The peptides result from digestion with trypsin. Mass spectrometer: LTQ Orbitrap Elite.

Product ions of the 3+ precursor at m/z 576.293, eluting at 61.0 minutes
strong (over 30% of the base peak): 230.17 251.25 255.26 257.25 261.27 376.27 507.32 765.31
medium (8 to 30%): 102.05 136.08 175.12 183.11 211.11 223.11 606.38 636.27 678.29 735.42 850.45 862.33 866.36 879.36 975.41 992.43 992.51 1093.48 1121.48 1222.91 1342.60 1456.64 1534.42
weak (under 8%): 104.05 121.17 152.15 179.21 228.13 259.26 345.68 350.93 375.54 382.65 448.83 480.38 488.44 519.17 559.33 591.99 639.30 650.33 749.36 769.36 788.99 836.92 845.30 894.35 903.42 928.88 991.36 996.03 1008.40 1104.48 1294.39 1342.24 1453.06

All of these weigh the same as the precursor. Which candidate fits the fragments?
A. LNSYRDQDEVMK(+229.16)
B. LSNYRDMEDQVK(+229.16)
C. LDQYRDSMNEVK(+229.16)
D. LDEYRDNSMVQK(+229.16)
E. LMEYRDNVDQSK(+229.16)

Option A: LNSYRDQDEVMK(+229.16). b and y ions with a match: 9 for A, 2 for B, 1 for C, 1 for D and 1 for E.

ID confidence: 0.99
Fragment ions: 102.05 [imm. E]; 104.05 [imm. M]; 136.08 [imm. Y]; 211.11 [b_2-NH3]; 228.13 [b_2]; 230.17 [tag ion]; 376.27 [y_1]; 507.32 [y_2]; 606.38 [y_3]; 735.42 [y_4]; 749.36 [b_6]; 850.45 [y_5]; 975.41 [b_8-NH3]; 992.43 [b_8]; 1093.48 [a_9]; 1104.48 [b_9-NH3]; 1121.48 [b_9]